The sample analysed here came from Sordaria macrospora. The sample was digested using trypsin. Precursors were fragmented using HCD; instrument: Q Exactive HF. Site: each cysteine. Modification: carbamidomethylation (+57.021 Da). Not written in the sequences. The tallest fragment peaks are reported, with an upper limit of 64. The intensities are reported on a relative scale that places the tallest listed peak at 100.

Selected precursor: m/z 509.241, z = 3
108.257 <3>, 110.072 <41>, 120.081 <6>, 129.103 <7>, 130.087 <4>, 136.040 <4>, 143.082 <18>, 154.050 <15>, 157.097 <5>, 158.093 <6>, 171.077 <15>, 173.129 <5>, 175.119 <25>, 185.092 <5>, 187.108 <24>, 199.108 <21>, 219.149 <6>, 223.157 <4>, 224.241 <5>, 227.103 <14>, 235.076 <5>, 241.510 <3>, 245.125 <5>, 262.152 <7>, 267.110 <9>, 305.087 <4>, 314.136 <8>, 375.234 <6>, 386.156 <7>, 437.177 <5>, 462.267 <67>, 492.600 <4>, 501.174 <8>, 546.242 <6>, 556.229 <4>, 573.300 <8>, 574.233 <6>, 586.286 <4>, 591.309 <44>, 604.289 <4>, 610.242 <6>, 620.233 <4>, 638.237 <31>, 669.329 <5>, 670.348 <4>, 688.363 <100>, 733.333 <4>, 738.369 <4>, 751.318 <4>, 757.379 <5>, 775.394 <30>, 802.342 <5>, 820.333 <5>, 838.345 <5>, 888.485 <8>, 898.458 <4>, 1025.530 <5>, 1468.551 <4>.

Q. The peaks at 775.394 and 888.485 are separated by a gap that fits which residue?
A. The spacing of 113.091 matches leucine or isoleucine (L/I), whose residue mass is 113.084.

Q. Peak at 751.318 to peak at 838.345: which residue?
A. The observed gap, 87.027, agrees with the residue mass of serine (S), 87.032.

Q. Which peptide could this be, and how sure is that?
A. SM(ox)EHHLSPESLSR
Assignment confidence: 0.99

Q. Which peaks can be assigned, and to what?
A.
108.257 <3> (?), 110.072 <41> (Imm-H), 120.081 <6> (?), 129.103 <7> (?), 130.087 <4> (?), 136.040 <4> (?), 143.082 <18> (?), 154.050 <15> (?), 157.097 <5> (int. SP-CO), 158.093 <6> (y1-NH3), 171.077 <15> (b2-CH4SO), 173.129 <5> (?), 175.119 <25> (y1), 185.092 <5> (int. SP), 187.108 <24> (?), 199.108 <21> (int. PE-CO), 219.149 <6> (?), 223.157 <4> (?), 224.241 <5> (?), 227.103 <14> (int. PE), 235.076 <5> (b2), 241.510 <3> (?), 245.125 <5> (y2-NH3), 262.152 <7> (y2), 267.110 <9> (int. EH), 305.087 <4> (?), 314.136 <8> (int. SPE), 375.234 <6> (y3), 386.156 <7> (?), 437.177 <5> (b4-CH4SO), 462.267 <67> (y4), 492.600 <4> (?), 501.174 <8> (b4), 546.242 <6> (?), 556.229 <4> (?), 573.300 <8> (y5-H2O), 574.233 <6> (b5-CH4SO), 586.286 <4> (?), 591.309 <44> (y5), 604.289 <4> (?), 610.242 <6> (a5), 620.233 <4> (b5-H2O), 638.237 <31> (b5), 669.329 <5> (?), 670.348 <4> (y6-H2O), 688.363 <100> (y6), 733.333 <4> (?), 738.369 <4> (?), 751.318 <4> (b6), 757.379 <5> (y7-H2O), 775.394 <30> (y7), 802.342 <5> (?), 820.333 <5> (b7-H2O), 838.345 <5> (b7), 888.485 <8> (y8), 898.458 <4> (?), 1025.530 <5> (y9), 1468.551 <4> (?).

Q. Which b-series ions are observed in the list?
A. b2, b4, b5, b6 and b7.

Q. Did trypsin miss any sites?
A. The peptide contains none.